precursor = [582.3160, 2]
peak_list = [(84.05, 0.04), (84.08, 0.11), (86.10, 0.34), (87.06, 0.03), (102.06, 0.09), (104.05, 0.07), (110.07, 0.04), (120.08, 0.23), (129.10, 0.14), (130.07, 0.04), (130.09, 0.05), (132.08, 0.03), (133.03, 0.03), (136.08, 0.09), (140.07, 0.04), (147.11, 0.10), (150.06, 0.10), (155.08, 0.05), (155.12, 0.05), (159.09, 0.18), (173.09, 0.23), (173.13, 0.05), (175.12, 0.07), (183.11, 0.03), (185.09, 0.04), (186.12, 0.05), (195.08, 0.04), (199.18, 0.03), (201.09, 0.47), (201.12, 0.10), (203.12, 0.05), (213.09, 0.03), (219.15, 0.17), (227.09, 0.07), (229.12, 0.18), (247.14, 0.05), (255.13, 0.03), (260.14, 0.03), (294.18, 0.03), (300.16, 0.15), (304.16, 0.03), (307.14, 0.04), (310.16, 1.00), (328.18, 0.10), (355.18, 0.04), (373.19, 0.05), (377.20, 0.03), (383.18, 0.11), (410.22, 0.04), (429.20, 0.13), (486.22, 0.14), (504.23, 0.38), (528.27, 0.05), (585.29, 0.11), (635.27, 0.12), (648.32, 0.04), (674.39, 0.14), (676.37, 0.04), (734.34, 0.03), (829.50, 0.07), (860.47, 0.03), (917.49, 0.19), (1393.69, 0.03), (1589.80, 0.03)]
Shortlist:
1) VFGWGLSLER (0.65)
2) something unlisted (0.35)
Neutral mass: 1162.617 Da
Identified fragments:
ion	m/z
imm(E-H2O)	84.05
imm(L/I)	86.10
imm(E)	102.06
imm(F)	120.08
imm(W)	159.09
y1	175.12
a2	219.15
b2	247.14
b3	304.16
y6	674.39
b8	860.47
y8	917.49

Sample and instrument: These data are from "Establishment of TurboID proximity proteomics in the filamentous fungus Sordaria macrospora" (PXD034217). This one is from Sordaria macrospora. Protein cleavage by trypsin. The mass spectrometer was Q Exactive HF. Fragment m/z values are singly charged equivalents where a charge could be assigned, and as recorded otherwise.